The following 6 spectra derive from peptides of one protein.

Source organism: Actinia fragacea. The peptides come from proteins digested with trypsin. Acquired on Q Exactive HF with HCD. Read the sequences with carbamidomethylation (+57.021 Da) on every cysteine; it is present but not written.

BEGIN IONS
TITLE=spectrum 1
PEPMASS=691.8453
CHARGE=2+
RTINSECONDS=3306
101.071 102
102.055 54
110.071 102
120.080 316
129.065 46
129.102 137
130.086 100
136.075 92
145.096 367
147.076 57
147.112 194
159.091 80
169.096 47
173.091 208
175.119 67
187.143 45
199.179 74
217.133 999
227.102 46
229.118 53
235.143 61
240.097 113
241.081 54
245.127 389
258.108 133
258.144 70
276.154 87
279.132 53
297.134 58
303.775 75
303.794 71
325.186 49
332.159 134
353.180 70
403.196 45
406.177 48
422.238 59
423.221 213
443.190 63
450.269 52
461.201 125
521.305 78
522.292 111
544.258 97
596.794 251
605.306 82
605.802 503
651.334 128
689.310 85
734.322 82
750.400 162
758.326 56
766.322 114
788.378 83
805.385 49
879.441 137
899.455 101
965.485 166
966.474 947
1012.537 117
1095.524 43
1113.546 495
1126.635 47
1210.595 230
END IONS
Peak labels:
Imm-E 102.055
Imm-F 120.080
y1-H2O 129.102
y1-NH3 130.086
a2 145.096
y1 147.112
int AP 169.096
b2 173.091
int PF-CO 217.133
int EV 229.118
int PF 245.127
y2-H2O 258.144
y2 276.154
int PFS 332.159
int APFS 403.196
y3 423.221
int PFSE 461.201
y4 522.292
y10-H2O(2+) 596.794
y10(2+) 605.802
y5 651.334
int PFSEVE 689.310
y6 750.400
y7 879.441
y8 966.474
y9-H2O 1095.524
y9 1113.546
y10 1210.595
Best match: TAPFSEVEVFQ(deam)K
Chance of being right: 0.99

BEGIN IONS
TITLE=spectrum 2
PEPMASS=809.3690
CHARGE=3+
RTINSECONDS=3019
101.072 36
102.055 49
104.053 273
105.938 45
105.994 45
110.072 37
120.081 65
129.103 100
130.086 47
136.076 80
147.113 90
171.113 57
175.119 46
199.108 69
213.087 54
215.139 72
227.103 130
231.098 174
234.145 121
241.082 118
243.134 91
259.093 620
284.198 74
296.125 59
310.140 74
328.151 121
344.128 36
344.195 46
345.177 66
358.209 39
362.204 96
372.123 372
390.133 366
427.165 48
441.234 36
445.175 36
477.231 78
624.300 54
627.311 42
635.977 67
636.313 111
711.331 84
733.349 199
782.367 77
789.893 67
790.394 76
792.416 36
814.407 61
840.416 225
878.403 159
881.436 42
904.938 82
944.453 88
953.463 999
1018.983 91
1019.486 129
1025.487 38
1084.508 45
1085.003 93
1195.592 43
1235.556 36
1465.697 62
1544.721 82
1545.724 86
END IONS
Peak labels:
Imm-Q 101.072
a1 102.055
Imm-M 104.053
Imm-F 120.081
y1-H2O 129.103
y1-NH3 130.086
y1 147.113
int VA 171.113
int PE-CO 199.108
int PD 213.087
int TL 215.139
int PE 227.103
a2 231.098
y2 234.145
b2-H2O 241.082
b2 259.093
int PET-H2O 310.140
int PET 328.151
y3-H2O 344.195
y3-NH3 345.177
y3 362.204
b3-H2O 372.123
b3 390.133
int PETL 441.234
y4 477.231
y5 624.300
y11(2+) 627.311
y6 711.331
y13(2+) 733.349
y7 782.367
y14(2+) 789.893
y14(2+)+i 790.394
y15(2+) 840.416
y8 881.436
y16(2+) 904.938
y17-H2O(2+) 944.453
y17(2+) 953.463
y18(2+) 1018.983
y18(2+)+i 1019.486
y19(2+) 1084.508
y19(2+)+i 1085.003
y13 1465.697
Best match: Q(deam)EMMPETLPDRSEVASFDQSK
Chance of being right: 0.99

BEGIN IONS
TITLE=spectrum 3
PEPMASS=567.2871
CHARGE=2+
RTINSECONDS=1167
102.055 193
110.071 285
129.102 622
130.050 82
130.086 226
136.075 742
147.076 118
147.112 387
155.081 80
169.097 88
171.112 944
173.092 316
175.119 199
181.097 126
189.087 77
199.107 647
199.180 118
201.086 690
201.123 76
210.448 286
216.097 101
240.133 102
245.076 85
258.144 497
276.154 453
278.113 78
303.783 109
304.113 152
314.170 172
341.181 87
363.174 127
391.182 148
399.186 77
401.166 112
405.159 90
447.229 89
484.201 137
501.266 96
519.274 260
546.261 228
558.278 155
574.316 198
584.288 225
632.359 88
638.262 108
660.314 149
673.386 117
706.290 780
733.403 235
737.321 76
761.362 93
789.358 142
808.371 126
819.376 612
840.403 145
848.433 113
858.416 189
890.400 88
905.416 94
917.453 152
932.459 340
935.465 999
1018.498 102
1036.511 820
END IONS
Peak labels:
Imm-E 102.055
y1-H2O 129.102
y1-NH3 130.086
y1 147.112
a2 171.112
b2-H2O 181.097
int TS 189.087
b2 199.107
int DE 245.076
a3 258.144
y2 276.154
int TSD 304.113
y3 391.182
b4 401.166
int TSDT 405.159
b5-H2O 484.201
y4-H2O 501.266
y4 519.274
prec-H2O(2+) 558.278
y5 632.359
y6 733.403
b8-H2O 840.403
y7 848.433
b8 858.416
y8-H2O 917.453
y8 935.465
y9-H2O 1018.498
y9 1036.511
Best match: PTSDTIKDEK
Chance of being right: 0.99

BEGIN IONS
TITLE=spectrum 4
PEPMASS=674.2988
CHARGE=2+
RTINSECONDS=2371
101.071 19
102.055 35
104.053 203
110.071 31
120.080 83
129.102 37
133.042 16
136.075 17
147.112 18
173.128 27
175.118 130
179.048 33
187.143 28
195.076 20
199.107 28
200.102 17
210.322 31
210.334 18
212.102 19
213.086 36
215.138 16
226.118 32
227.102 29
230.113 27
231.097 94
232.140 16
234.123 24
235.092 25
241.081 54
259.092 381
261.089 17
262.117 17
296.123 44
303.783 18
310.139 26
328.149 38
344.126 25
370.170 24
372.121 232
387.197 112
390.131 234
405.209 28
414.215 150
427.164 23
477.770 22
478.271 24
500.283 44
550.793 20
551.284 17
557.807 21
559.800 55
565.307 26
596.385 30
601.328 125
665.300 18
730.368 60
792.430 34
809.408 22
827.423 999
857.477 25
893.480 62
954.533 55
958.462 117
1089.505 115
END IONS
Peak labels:
a1 102.055
Imm-M 104.053
y1 175.118
int TL-CO 187.143
int PE-CO 199.107
int PD 213.086
int TL 215.138
int PE 227.102
a2 231.097
b2-H2O 241.081
b2 259.092
int EM 261.089
int PET-H2O 310.139
int PET 328.149
y3-NH3 370.170
b3-H2O 372.121
y3 387.197
b3 390.131
y7-H2O(2+) 405.209
y7(2+) 414.215
y4 500.283
y5 601.328
y6 730.368
y7-H2O 809.408
y7 827.423
y8 958.462
y9 1089.505
Best match: Q(deam)EMMPETLPDR
Chance of being right: 0.99

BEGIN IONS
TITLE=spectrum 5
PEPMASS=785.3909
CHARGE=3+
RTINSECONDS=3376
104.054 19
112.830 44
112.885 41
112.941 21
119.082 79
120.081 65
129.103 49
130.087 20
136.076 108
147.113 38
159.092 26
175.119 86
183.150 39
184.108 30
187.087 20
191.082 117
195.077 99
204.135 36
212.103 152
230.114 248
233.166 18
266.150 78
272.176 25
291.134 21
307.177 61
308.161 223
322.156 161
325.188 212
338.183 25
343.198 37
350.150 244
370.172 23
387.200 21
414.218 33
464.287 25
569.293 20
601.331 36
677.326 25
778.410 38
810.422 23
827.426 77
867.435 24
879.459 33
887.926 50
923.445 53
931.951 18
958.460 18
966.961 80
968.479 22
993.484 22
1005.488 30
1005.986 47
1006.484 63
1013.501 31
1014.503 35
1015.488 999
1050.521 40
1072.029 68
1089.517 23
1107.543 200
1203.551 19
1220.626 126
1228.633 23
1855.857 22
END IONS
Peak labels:
Imm-M 104.054
y1 175.119
a2 184.108
b2-NH3 195.077
b2 212.103
int AGT 230.114
b3-H2O 307.177
b3-NH3 308.161
b3 325.188
int AGTL 343.198
y3-NH3 370.172
y3 387.200
y7(2+) 414.218
y5 601.331
y18(3+) 677.326
y7 827.426
y15(2+) 887.926
y16(2+) 923.445
y8 958.460
y17(2+) 966.961
y18-H2O(2+) 1006.484
y18(2+) 1015.488
y19(2+) 1072.029
y9 1089.517
Best match: NPLPSAGTLRQ(deam)EMMPETLPDR
Chance of being right: 0.90

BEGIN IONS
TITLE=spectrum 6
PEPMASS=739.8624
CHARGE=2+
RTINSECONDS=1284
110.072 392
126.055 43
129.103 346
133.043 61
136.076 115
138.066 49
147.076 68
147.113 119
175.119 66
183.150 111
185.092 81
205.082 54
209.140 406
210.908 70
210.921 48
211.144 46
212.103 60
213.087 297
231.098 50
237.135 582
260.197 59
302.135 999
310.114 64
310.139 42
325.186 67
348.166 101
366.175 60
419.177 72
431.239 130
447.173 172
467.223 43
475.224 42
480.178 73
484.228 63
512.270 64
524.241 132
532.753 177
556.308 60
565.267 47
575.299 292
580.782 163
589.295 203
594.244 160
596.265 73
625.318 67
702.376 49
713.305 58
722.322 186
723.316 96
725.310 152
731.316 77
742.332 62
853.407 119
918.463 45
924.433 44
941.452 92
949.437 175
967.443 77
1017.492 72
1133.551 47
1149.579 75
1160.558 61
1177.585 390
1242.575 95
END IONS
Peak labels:
Imm-H 110.072
int PL-CO 183.150
int PD-CO 185.092
y2 205.082
a2 209.140
int PL 211.144
int NP 212.103
int PD 213.087
int ET 231.098
b2 237.135
y3 302.135
int NPL 325.186
b3-H2O 348.166
b3 366.175
b4 467.223
b8-H2O(2+) 475.224
b8(2+) 484.228
y5 512.270
b9-NH3(2+) 524.241
b9(2+) 532.753
b10-NH3(2+) 580.782
b10(2+) 589.295
b5 596.265
b6 725.310
b7 853.407
b8-H2O 949.437
b8 967.443
b10-NH3 1160.558
b10 1177.585
y11 1242.575
Best match: HVETEEKNPLPDA
Chance of being right: 0.99

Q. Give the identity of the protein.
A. Microtubule-associated protein futsch-like (LOC116298974, A0A6P8ICI1, Actinia tenebrosa).

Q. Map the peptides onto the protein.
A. PTSDTIKDEK (71-80), TAPFSEVEVFQK (82-93), NPLPSAGTLRQEMMPETLPDR (257-277), QEMMPETLPDR (267-277), QEMMPETLPDRSEVASFDQSK (267-287), HVETEEKNPLPDA (326-338).

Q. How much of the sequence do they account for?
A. They cover 19% of the protein, 66 of its 348 residues.